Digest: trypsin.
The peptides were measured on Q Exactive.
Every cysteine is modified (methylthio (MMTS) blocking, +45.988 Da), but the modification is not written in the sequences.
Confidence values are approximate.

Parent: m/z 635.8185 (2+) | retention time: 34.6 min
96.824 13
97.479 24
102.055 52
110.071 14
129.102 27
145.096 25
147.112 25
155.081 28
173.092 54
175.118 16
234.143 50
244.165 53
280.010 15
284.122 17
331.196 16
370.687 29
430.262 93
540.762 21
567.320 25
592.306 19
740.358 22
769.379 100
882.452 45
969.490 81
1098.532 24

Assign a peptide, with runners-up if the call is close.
{"ATESISDHPVSK": "almost certain"}

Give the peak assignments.
E immonium	102.055
H immonium	110.071
y(1)-H2O	129.102
a(2)	145.096
y(1)	147.112
b(2)-H2O	155.081
b(2)	173.092
y(2)	234.143
b(3)-H2O	284.122
y(4)	430.262
y(10)-H2O++	540.762
y(5)	567.320
y(7)	769.379
y(8)	882.452
y(9)	969.490
y(10)	1098.532

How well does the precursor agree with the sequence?
Calculated m/z: 635.8173; error: +1.8 ppm.

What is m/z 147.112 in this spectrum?
It is y(1) at m/z 147.112: the last residue (K), charge 1+.